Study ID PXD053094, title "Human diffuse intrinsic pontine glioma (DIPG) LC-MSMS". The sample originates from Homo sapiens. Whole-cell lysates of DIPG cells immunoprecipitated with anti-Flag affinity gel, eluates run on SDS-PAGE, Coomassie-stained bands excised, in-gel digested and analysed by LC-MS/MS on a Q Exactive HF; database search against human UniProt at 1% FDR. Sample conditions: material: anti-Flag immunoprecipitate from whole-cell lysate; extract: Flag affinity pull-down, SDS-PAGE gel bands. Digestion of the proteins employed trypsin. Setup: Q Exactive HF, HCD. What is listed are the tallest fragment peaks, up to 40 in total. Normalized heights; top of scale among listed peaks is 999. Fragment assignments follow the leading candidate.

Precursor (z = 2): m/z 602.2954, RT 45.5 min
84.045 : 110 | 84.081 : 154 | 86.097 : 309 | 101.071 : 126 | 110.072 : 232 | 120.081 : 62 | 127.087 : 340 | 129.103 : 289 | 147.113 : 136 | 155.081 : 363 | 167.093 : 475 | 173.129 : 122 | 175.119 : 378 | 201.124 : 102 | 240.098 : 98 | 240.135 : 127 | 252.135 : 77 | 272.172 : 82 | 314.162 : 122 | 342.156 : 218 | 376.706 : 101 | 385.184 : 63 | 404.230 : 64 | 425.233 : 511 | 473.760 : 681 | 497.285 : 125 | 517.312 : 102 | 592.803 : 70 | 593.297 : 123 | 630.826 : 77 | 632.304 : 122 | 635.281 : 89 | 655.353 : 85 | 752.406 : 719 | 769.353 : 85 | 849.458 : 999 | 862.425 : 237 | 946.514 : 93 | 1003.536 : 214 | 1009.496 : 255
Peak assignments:
- y1, 175.119
- y4, 517.312
- y7, 862.425
- y8, 1009.496
- b2, 342.156
- a1, 167.093
- a2, 314.162
- E-H2O immonium, 84.045
- L/I immonium, 86.097
- Q immonium, 101.071
- H immonium, 110.072
- F immonium, 120.081
Proposed sequence: (cam)-HFTEDIQTR (probable)
PTMs: carbamidomethylation on the N-terminus; Explained intensity: 30%; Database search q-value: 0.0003